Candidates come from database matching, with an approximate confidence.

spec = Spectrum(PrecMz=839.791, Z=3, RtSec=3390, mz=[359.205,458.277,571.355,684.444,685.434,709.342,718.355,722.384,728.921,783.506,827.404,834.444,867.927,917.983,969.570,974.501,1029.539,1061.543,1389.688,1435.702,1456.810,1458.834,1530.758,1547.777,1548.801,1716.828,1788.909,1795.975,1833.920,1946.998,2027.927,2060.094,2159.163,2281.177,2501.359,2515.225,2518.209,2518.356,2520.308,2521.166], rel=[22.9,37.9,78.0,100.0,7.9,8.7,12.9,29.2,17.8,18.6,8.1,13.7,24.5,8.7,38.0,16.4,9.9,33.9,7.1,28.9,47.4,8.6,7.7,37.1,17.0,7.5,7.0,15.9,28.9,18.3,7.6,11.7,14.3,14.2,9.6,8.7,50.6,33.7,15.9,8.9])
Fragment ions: 359.21 is y3; 458.28 is y4; 571.36 is y5; 684.44 is y6; 709.34 is b13-H2O^2+; 718.36 is b13^2+; 722.38 is b6; 728.92 is y13^2+; 783.51 is y7; 867.93 is b16^2+; 969.57 is y9; 1061.54 is b10; 1435.70 is b13; 1456.81 is y13; 1530.76 is b14-H2O; 1548.80 is b14; 1716.83 is b16-H2O; 1795.98 is y17; 1833.92 is b17; 1947.00 is b18; 2060.09 is b19; 2159.16 is b20
Possible peptides:
  FKAFN[Deamidated]LPNGAPYNLQ[Deamidated]GVIIVPSR [likely, 75%]
  none of these [long shot, 25%]
Neutral mass: 2516.351 Da

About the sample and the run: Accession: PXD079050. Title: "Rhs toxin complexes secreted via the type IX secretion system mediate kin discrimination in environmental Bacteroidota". Sample origin: Chryseobacterium nematophagum. The sample: material: culture supernatant (secreted proteins); genotype: wild type; time: overnight culture; extract: TCA precipitation. Enzymatic digestion was performed using trypsin. Acquisition instrument: timsTOF HT.